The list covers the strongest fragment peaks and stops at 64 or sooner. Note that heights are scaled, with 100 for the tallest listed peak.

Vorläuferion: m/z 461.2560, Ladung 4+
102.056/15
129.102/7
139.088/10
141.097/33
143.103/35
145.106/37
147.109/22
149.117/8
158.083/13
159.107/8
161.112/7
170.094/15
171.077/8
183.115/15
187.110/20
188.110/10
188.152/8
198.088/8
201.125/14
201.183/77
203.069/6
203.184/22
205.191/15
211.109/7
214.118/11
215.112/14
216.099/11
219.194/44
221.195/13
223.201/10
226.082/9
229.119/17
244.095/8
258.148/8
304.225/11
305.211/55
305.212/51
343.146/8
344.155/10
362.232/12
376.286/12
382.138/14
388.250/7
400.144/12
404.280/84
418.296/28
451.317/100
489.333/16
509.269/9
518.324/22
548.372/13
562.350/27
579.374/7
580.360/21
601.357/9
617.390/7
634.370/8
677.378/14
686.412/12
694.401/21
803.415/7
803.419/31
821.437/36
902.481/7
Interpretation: [+304.2054]-VGGTSDVEVNEK[+304.2054]
Est. probability: 99%
Not ruled out: none
Modified residues: an iTRAQ 8-plex tag on the N-terminus and an iTRAQ 8-plex tag on K12; Matched intensity: 38%; Bonds covered: 6 of 11; Protein's organism: Homo sapiens; Order not shown by the fragments: T4-D6, V7-V9
Assigned peaks:
102.056/15 imm E
129.102/7 ?
139.088/10 ?
141.097/33 ?
143.103/35 ?
145.106/37 ?
147.109/22 ?
149.117/8 ?
158.083/13 ?
159.107/8 ?
161.112/7 ?
170.094/15 ?
171.077/8 ?
183.115/15 ?
187.110/20 ?
188.110/10 ?
188.152/8 ?
198.088/8 GGT-H2O internal
201.125/14 ?
201.183/77 ?
203.069/6 ?
203.184/22 ?
205.191/15 ?
211.109/7 ?
214.118/11 ?
215.112/14 ?
216.099/11 GGT internal
219.194/44 ?
221.195/13 ?
223.201/10 ?
226.082/9 ?
229.119/17 ?
244.095/8 ?
258.148/8 ?
304.225/11 ?
305.211/55 ?
305.212/51 cleaved tag
343.146/8 ?
344.155/10 ?
362.232/12 ?
376.286/12 a1+
382.138/14 ?
388.250/7 ?
400.144/12 ?
404.280/84 b1+
418.296/28 ?
451.317/100 y1+
489.333/16 ?
509.269/9 ?
518.324/22 b3+
548.372/13 ?
562.350/27 y2-H2O+
579.374/7 ?
580.360/21 y2+
601.357/9 b4-H2O+
617.390/7 ?
634.370/8 ?
677.378/14 y3-NH3+
686.412/12 ?
694.401/21 y3+
803.415/7 ?
803.419/31 b6-H2O+
821.437/36 b6+
902.481/7 b7-H2O+

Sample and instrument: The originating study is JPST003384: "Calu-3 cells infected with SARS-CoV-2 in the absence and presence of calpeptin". The biological material was derived from Homo sapiens. Sample conditions: strain: Calu-3; material: cells. For digestion, trypsin was used. Instrument: TripleTOF 5600.